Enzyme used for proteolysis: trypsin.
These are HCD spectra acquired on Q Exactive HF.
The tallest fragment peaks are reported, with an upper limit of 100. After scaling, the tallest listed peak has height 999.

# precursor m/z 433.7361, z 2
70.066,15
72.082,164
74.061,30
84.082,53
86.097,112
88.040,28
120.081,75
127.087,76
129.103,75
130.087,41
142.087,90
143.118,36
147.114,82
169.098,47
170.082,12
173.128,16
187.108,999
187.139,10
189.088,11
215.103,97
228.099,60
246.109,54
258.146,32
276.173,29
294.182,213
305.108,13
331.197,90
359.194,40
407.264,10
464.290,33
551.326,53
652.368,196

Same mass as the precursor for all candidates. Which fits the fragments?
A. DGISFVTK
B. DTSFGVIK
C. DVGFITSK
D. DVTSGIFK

D, DVTSGIFK. How many b and y ions does each candidate match? 1 for A, 1 for B, 3 for C and 7 for D.

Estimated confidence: almost certain, 99%
Annotation:
147.114  y1 +K
294.182  y2 +F
407.264  y3 +I
464.290  y4 +G
551.326  y5 +S
652.368  y6 +T
215.103  b2 +DV
129.103  y1-H2O
130.087  y1-NH3
276.173  y2-H2O
88.040  a1
187.108  a2
189.088  int TS
228.099  int TSG-H2O
246.109  int TSG
258.146  int SGI
359.194  int TSGI
72.082  imm. V
74.061  imm. T
84.082  imm. K-NH3
86.097  imm. L/I
120.081  imm. F